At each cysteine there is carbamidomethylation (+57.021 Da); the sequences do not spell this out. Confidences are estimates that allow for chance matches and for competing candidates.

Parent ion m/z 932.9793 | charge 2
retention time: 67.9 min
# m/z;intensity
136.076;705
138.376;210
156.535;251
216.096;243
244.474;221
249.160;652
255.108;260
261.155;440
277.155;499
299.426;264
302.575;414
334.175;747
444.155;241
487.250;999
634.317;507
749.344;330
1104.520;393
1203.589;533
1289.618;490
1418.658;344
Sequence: YLGLSQVNQIDFPENK
Probability: 0.99
Modified residues: none; Elemental formula: C84H129N21O27; Error: +3.9 ppm; From protein: Lactoylglutathione lyase (ASPBRDRAFT_190969, A0A1L9V154); Taxon: Aspergillus brasiliensis; Observed mass: 1863.944 Da
Fragment annotation:
136.076,imm. Y
216.096,int SQ
249.160,a2
261.155,y2
277.155,b2
334.175,b3
487.250,y4
634.317,y5
749.344,y6
1104.520,y9
1203.589,y10

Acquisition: This sample is of Aspergillus brasiliensis CBS 101740 origin. Conditions of this sample: strain: CBS 101740; material: conidia; treatment: untreated control; dose: 0 J/cm2. Protein cleavage by trypsin. Instrument | Q Exactive HF.